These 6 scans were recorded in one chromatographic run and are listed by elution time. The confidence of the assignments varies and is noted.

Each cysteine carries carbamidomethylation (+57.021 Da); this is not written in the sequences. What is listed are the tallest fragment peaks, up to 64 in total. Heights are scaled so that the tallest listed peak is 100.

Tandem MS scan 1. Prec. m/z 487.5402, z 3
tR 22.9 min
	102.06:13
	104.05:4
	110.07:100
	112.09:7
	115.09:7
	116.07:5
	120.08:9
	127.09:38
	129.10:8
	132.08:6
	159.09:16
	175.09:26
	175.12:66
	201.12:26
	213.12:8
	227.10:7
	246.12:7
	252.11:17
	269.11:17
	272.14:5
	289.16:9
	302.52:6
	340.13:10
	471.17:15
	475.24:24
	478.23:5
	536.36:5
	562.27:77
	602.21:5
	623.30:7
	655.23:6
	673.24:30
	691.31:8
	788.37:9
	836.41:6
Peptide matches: {"AMMHSDPESWNR": 0.99}
Formula: C60H89N19O20S2
Backbone bonds with an ion: 6 of 11
Neutral mass: 1459.599 Da
Order not fixed by the main ion series: A1-D6
Annotation: 110.07 imm H, 562.27 y4, 175.12 y1, 673.24 b6, 175.09 a2, 475.24 y3, 269.11 internal-MH, 159.09 imm W, 102.06 imm E, 340.13 internal-HSD, 289.16 y2, 788.37 y6, 691.31 y5, 227.10 internal-PE, 112.09 imm R-NH3, 655.23 b6-H2O, 272.14 y2-NH3, 104.05 imm M

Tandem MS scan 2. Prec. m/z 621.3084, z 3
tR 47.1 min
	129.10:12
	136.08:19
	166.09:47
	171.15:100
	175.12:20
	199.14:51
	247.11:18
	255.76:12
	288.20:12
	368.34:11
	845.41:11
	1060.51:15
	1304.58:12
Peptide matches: {"VVVM(+15.99)LDEGGTQEYHLR": 0.90}
Formula: C80H128N22O27S
Backbone bonds with an ion: 5 of 15
Neutral mass: 1860.903 Da
Order not fixed by the main ion series: V3-L5, D6-E7, G8-H14
Annotation: 171.15 a2, 199.14 b2, 175.12 y1, 136.08 imm Y, 247.11 internal-VM(+15.99), 1060.51 y9, 288.20 y2, 1304.58 y11

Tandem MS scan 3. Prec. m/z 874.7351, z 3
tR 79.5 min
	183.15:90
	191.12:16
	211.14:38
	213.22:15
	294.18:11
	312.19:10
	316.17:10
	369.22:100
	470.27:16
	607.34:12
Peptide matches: {"FAPLTSYAGDVDCNGFWNHTPPR": 0.60}
Neutral mass: 2621.183 Da
Annotation: 369.22 y3, 183.15 internal-PL-CO, 211.14 internal-PL, 191.12 a2, 470.27 y4, 607.34 y5, 294.18 internal-PLT-H2O, 312.19 internal-PLT, 316.17 b3

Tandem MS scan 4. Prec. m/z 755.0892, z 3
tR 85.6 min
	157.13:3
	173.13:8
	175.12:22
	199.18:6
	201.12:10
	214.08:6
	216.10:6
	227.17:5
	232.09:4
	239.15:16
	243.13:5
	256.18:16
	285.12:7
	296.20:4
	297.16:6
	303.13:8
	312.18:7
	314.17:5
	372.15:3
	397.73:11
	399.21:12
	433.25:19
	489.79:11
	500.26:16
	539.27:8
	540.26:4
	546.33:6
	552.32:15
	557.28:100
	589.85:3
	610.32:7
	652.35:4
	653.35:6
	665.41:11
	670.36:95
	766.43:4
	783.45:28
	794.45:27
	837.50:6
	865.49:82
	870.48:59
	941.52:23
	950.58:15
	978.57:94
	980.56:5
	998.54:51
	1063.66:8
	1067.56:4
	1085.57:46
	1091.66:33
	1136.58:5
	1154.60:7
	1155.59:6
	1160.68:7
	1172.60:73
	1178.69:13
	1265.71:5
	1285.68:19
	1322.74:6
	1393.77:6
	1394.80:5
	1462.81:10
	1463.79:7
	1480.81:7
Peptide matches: {"VRPAQLEALLSSGASILGTSHR": 0.99}
Formula: C97H167N31O31
Backbone bonds with an ion: 18 of 21
Neutral mass: 2262.246 Da
Order not fixed by the main ion series: V1-R2, P3-Q5
Annotation: 557.28 y5, 670.36 y6, 978.57 b9, 865.49 b8, 1172.60 y12, 870.48 y8, 998.54 y10, 1085.57 y11, 1091.66 b10, 783.45 y7, 794.45 b7, 941.52 y9, 175.12 y1, 433.25 b8(2+), 1285.68 y13, 239.15 b2-NH3, 256.18 b2, 500.26 y4, 950.58 a9, 552.32 b5, 1178.69 b11, 399.21 y3, 665.41 b6, 397.73 b7(2+), 489.79 b9(2+), 201.12 internal-LS, 1462.81 b15-H2O, 173.13 internal-LS-CO, 1063.66 a10, 539.27 y5-H2O, 303.13 internal-SSGA, 1463.79 b15-NH3, 610.32 internal-PAQLEA, 312.18 y2, 1154.60 y12-H2O, 1160.68 b11-H2O, 1480.81 b15, 837.50 a8, 1155.59 y12-NH3, 1322.74 b13, 546.33 b10(2+), 216.10 internal-SGA, 214.08 internal-SSG-H2O, 297.16 internal-PAQ, 1393.77 b14, 199.18 internal-LL-CO, 243.13 internal-LE, 314.17 internal-LEA, 1265.71 b12, 227.17 internal-LL, 1067.56 y11-H2O, 652.35 y6-H2O, 232.09 internal-SSG, 589.85 b11(2+)

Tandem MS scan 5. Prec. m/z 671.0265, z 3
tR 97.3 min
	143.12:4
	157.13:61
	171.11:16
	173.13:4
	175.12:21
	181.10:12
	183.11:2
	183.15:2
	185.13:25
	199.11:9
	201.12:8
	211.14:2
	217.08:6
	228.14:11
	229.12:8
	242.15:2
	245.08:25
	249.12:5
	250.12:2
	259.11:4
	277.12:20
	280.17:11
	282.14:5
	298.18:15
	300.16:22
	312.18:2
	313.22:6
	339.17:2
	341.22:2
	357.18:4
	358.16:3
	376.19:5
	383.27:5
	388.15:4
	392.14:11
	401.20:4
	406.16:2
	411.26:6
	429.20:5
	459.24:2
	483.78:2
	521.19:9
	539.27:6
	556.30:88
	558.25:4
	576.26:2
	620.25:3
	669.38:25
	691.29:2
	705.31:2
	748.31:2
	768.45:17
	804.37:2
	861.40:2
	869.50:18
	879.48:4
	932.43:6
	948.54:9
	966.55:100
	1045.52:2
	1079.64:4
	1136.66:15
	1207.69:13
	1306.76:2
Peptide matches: {"ALDEFEVAGLPTVIPFHR": 0.50, "ALDEFEVAGLPTVLPFHR": 0.50}
Leucine and isoleucine cannot be told apart here.
Neutral mass: 2010.058 Da
Annotation, taking the likeliest candidate: 966.55 y8, 556.30 y4, 157.13 a2, 185.13 b2, 245.08 internal-DE, 669.38 y5, 300.16 b3, 175.12 y1, 277.12 internal-EF, 869.50 y7, 768.45 y6, 171.11 internal-VA, 298.18 internal-PTV, 1136.66 y10, 1207.69 y11, 181.10 internal-PT-H2O, 280.17 internal-PTV-H2O, 228.14 internal-VAG, 392.14 internal-DEF, 199.11 internal-PT, 521.19 internal-DEFE, 948.54 y8-H2O, 229.12 internal-LD, 201.12 internal-TV, 539.27 y4-NH3, 932.43 b9, 217.08 internal-DE-CO, 411.26 internal-LPTV, 429.20 b4, 376.19 internal-FEV, 282.14 b3-H2O, 249.12 internal-EF-CO, 173.13 internal-TV-CO, 1079.64 y9, 259.11 internal-EF-H2O, 401.20 a4, 357.18 internal-EVAG, 388.15 internal-EFE-H2O, 143.12 internal-VA-CO, 558.25 b5-H2O, 358.16 internal-LDE, 1306.76 y12, 459.24 y3, 406.16 internal-EFE, 804.37 b7, 242.15 internal-AGL, 183.15 internal-LP-CO, 576.26 b5, 1045.52 b10, 183.11 internal-TV-H2O, 705.31 b6, 341.22 internal-VAGL, 312.18 y2, 483.78 y8(2+), 211.14 internal-LP

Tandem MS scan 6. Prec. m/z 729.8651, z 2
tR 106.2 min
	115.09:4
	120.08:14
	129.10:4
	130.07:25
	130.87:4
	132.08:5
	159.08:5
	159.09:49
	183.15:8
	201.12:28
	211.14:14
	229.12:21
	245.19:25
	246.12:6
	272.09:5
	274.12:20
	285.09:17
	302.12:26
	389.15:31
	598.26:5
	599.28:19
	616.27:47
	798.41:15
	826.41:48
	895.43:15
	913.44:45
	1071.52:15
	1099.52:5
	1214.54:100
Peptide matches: {"DADRGTPLSWDLL": 0.90}
Formula: C64H99N17O22
Backbone bonds with an ion: 5 of 12
Neutral mass: 1457.716 Da
Order not fixed by the main ion series: D1-T6, P7-L8
Annotation: 1214.54 b11, 159.09 imm W, 826.41 b8, 616.27 b6, 913.44 b9, 389.15 internal-SWD, 201.12 internal-LS, 302.12 internal-WD, 245.19 y2, 229.12 internal-DL, 274.12 internal-SW, 599.28 internal-PLSWD, 798.41 a8, 1071.52 a10, 895.43 b9-H2O, 211.14 internal-PL, 183.15 internal-PL-CO, 246.12 internal-SW-CO, 159.08 a2, 598.26 b6-H2O, 1099.52 b10

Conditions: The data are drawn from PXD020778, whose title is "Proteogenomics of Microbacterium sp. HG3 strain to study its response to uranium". Species: Microbacterium sp. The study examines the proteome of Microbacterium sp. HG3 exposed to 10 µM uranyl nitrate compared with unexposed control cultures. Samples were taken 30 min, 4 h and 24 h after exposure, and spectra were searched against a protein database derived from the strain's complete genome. Experimental condition: strain: HG3. The digestion used trypsin. Acquisition instrument: Q Exactive HF.